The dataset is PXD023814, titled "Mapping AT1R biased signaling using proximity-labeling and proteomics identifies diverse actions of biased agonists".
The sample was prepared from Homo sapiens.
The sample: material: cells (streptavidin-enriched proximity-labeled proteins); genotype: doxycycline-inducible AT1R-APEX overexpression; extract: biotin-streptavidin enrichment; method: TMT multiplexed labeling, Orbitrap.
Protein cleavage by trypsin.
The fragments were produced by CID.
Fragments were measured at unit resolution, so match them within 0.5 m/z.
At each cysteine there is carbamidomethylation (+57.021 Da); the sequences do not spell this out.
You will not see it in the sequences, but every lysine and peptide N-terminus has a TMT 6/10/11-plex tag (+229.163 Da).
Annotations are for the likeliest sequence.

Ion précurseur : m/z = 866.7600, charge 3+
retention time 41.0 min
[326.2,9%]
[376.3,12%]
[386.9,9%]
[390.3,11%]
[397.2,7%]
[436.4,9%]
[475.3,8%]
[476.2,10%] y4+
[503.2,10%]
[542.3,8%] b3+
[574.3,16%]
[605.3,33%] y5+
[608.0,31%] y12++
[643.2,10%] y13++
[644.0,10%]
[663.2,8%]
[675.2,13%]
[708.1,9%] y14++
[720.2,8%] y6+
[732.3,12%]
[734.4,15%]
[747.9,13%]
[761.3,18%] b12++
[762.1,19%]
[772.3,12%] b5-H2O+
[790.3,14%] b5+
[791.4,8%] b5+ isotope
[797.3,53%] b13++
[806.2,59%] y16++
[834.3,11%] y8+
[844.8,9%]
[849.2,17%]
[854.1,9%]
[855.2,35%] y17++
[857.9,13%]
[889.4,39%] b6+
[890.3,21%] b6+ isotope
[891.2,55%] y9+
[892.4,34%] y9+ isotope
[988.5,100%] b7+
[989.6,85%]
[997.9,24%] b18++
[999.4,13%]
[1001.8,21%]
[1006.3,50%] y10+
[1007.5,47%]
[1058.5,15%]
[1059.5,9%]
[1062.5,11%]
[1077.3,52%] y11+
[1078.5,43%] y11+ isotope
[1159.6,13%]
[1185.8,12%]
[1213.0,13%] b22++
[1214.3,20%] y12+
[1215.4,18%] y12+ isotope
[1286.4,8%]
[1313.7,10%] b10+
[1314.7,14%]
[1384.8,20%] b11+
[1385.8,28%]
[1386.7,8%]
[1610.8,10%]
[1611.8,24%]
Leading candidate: PTNFTVVPVEAHADGGGDETAER - firm
Chemical formula: C108[13C]4H173N30[15N]O40; Organism: Homo sapiens; Measured neutral mass: 2597.258 Da